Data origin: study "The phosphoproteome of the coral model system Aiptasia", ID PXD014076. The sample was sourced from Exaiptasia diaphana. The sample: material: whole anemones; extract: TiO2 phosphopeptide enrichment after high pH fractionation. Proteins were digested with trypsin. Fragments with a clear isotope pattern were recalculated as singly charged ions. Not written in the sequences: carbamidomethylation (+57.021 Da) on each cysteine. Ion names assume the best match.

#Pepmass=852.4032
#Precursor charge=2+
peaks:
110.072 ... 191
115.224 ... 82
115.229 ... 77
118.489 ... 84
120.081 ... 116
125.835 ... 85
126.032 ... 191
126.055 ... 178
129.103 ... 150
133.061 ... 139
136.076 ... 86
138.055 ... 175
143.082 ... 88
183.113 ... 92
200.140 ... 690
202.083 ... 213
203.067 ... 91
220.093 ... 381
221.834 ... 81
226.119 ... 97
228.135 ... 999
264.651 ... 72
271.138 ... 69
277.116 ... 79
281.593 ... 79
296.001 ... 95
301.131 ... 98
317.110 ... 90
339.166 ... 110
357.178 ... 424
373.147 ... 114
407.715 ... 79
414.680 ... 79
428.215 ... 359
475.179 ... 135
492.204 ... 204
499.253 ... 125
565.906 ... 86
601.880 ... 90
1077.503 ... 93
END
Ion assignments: y1 (133.061), internal-AA (143.082), a2 (200.140), y2-H2O (202.083), y2-NH3 (203.067), y2 (220.093), b2 (228.135), internal-NW (301.131), y3-NH3 (317.110), b3-H2O (339.166), b3 (357.178), y4-H2O (373.147), b4 (428.215), y5-NH3 (475.179), y5 (492.204), b5 (499.253)
Candidate sequences:
- NLEAAAQLNWTTGNSN (90%)
Modifications: none; Elemental formula: C71H110N22O27; Calculated mass: 1702.7911 Da; Precursor error: +0.5 ppm; Source protein: Voltage-dependent anion-selective channel protein 2 (A0A913WQV4); Specificity: one end was not made by the enzyme; Residues the ladder does not order: N1-L2, A6-T11, T12-N14